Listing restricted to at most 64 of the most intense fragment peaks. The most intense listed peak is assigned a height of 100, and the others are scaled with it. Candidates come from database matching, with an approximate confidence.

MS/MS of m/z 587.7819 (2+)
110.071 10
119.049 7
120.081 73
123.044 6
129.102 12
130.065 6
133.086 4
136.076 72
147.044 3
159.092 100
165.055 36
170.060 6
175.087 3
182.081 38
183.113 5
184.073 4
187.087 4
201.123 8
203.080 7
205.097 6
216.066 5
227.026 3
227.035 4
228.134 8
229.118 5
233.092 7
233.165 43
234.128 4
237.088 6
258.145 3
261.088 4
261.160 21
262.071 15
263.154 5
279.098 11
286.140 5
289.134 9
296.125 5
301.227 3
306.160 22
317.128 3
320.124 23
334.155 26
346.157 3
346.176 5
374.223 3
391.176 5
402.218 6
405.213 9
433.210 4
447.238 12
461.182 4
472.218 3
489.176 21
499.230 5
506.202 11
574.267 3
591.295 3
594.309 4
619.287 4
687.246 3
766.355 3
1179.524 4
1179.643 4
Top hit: LFWFGDLNY
Confidence in the match: near certain
Calculated mass: 1173.5495 Da; Precursor error: -0.2 ppm; Share of listed intensity explained: 66%; Bond coverage: 6 of 8; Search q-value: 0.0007
Labelled peaks: 182.08 y1, 296.13 y2, 261.16 b2, 447.24 b3, 594.31 b4, 766.36 b6, 279.10 y2-NH3, 233.17 a2, 201.12 internal DL-CO, 205.10 internal FG, 228.13 internal LN, 229.12 internal DL, 286.14 internal GDL, 306.16 internal FW-CO, 320.12 internal FGD, 334.16 internal FW, 391.18 internal WFG, 433.21 internal FGDL, 506.20 internal WFGD, 120.08 imm(F), 136.08 imm(Y), 159.09 imm(W)

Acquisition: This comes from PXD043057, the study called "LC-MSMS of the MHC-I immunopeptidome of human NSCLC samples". This sample is of Homo sapiens origin. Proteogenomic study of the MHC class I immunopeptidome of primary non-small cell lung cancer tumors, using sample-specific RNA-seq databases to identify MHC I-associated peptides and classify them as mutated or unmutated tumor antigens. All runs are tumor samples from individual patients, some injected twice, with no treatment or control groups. Recorded for this sample: material: lung tumor tissue; clinical group: non-small cell lung carcinoma; extract: MHC class I immunoprecipitation (W6/32), eluted peptides. The experiment did not involve protease digestion of the sample. Measured on orbitrap.